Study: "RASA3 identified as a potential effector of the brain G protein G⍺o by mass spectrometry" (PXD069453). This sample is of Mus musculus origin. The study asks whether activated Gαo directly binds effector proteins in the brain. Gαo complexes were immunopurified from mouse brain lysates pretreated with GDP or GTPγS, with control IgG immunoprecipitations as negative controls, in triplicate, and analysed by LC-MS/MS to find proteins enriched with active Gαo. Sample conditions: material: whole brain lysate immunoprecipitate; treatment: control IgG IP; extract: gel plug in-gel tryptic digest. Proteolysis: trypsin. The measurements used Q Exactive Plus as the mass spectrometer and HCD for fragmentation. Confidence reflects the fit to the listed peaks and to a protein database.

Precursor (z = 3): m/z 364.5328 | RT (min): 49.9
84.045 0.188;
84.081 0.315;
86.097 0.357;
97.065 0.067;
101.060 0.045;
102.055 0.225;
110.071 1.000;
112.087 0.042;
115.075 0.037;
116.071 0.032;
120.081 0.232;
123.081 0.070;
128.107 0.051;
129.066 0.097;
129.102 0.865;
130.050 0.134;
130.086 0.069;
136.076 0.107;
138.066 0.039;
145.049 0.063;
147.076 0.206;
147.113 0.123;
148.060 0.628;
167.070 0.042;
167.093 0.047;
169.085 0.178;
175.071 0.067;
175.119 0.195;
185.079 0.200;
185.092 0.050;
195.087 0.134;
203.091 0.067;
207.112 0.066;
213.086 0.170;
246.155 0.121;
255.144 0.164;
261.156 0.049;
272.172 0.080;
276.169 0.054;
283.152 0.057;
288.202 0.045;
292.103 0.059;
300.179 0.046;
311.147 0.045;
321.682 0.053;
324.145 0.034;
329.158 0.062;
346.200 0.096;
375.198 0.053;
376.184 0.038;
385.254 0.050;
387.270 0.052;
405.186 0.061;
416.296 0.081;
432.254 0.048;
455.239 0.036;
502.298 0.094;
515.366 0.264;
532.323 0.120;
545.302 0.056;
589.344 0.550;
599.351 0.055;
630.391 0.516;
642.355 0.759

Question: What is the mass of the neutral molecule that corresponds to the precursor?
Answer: Multiplying (m/z − 1.00728) by 3 gives a neutral mass of 1090.577 Da.

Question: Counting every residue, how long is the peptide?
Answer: The peptide has 10 residues.

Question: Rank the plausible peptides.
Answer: SSFKPGLEAR 99%

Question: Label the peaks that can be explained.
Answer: 175.12 y1 | 246.16 y2 | 375.20 y3 | 545.30 y5 | 642.36 y6 | 321.68 y6++ | 175.07 b2 | 147.08 a2 | 84.05 immonium E-H2O | 84.08 immonium K-NH3 | 86.10 immonium L/I | 102.06 immonium E | 112.09 immonium R-NH3 | 120.08 immonium F

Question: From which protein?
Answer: SH3 and multiple ankyrin repeat domains protein 3 (Shank3, Q4ACU6), residues 852 to 861.

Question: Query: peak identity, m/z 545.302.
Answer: The ion at m/z 545.302 is y5, corresponding to the last 5 residues (GLEAR), charge 1+.